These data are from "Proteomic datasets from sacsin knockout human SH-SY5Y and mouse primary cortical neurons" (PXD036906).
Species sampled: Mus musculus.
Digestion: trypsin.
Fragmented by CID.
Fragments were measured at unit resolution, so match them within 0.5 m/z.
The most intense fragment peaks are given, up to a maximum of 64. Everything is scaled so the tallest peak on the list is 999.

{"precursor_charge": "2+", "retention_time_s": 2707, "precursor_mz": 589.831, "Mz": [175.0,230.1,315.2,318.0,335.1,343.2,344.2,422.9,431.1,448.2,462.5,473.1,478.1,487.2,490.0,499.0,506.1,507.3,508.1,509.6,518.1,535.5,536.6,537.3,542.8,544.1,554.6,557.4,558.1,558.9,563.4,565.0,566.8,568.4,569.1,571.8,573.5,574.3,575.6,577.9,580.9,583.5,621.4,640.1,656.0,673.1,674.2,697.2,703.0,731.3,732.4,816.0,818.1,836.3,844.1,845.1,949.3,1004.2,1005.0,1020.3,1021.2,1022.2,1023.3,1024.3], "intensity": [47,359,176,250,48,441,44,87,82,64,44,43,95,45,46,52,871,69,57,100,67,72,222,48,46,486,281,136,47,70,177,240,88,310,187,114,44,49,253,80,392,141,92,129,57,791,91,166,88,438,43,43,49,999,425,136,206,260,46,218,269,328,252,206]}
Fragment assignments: y1 +R 175.0, y2 +C(cam) 335.1, y3 +I 448.2, y5 +PQ 673.1, y6 +Y 836.3, b1 +(tmt)-L 343.2, b2 +Y 506.1, b4 +PQ 731.3, b5 +I 844.1, b6 +C(cam) 1004.2, y2-NH3 318.0, y3-NH3 431.1, y4-H2O 558.1, y5-NH3 656.0, a1 315.2, a2 478.1, p-H2O²⁺ 580.9, b2 isotope 507.3, y5 isotope 674.2, b4 isotope 732.4, b5 isotope 845.1, b6 isotope 1005.0
Sequence: (tmt)-LYPQIC(cam)R
Reliability: probable
Other candidates: none close
PTMs: a TMT 6/10/11-plex tag on the N-terminus and carbamidomethylation on C6 | Calculated mass: 1177.6481 Da | Backbone bonds with an ion: 5 of 6 | Protein: EGF-like repeat and discoidin I-like domain-containing protein 3 (Edil3, O35474) | Protein's organism: Mus musculus | Precursor neutral mass: 1177.647 Da